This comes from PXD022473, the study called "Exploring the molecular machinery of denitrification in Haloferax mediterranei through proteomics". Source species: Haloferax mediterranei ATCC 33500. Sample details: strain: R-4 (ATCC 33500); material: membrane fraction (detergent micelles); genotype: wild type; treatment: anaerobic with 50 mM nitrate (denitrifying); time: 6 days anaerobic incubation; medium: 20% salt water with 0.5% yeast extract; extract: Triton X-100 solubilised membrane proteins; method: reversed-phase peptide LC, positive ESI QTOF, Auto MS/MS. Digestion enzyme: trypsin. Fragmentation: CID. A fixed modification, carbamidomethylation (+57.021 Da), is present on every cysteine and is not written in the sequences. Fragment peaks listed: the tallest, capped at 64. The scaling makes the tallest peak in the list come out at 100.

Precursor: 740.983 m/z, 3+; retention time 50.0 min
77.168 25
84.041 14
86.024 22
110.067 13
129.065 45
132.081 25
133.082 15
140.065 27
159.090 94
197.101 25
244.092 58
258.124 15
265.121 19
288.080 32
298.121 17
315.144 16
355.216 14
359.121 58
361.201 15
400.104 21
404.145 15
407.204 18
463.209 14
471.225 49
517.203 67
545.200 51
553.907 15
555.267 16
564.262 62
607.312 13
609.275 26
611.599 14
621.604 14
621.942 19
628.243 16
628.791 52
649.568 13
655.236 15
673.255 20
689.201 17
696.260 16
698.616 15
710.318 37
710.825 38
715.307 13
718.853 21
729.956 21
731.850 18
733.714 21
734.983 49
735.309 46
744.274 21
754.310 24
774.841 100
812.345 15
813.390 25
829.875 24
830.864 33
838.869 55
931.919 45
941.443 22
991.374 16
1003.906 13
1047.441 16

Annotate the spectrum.
129.065 b2 | 159.090 imm(W) | 244.092 b3 | 288.080 internal-GDD | 315.144 internal-WQ | 359.121 b4 | 407.204 y8++ | 471.225 y9++ | 517.203 a5 | 545.200 b5 | 555.267 y10-H2O++ | 564.262 y10++ | 628.791 y11++ | 655.236 b6-H2O | 673.255 b6 | 710.318 y12++ | 710.825 y12++ M+1 | 734.983 p-H2O+++ | 735.309 p-NH3+++ | 774.841 y13++ | 813.390 y8 | 829.875 y14-H2O++ | 838.869 y14++ | 931.919 y15++ | 941.443 y9

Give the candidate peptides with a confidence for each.
AGDDWQEYEWQTSHQGGAR
P(correct): 0.99

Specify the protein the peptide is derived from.
Alpha/beta hydrolase (mhpC, I3R2R5), residues 208 to 226.

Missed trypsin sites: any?
There are none.